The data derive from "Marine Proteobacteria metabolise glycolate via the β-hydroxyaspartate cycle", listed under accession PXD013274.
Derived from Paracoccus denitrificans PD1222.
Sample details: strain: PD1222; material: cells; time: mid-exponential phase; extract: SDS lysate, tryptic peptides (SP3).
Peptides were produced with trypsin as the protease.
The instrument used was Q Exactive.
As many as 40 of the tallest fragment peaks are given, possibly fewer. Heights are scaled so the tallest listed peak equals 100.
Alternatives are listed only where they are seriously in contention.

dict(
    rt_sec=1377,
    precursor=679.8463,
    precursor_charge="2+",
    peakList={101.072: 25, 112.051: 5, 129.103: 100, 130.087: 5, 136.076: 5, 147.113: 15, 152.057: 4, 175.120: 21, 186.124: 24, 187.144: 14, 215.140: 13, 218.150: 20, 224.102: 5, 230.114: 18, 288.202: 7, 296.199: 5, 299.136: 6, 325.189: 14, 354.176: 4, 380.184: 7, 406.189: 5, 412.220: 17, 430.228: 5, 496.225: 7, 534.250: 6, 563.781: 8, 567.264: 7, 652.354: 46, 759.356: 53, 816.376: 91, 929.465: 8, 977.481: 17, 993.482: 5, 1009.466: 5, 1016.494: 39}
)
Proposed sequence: ITQSLGPGAQAC(+57.02)R
Certainty: 99%
Formula: C55H95N19O19S
Monoisotopic mass: 1357.6772 Da
Mass error: +0.6 ppm
Explained intensity: 54%
Bond coverage: 8 of 12
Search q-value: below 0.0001
Taxon: Paracoccus denitrificans
Order taken from the database: I1-T2, P7-A9, A11-C12
Explained peaks: 816.376 is y8, 759.356 is y7, 1016.494 is y10, 101.072 is imm(Q), 175.120 is y1, 230.114 is TQ internal, 412.220 is b4-18, 187.144 is a2, 325.189 is b3-18, 215.140 is b2, 929.465 is y9, 563.781 is y11-18^2+, 380.184 is y7^2+, 534.250 is y4, 430.228 is b4, 406.189 is y3, 354.176 is PGAQ internal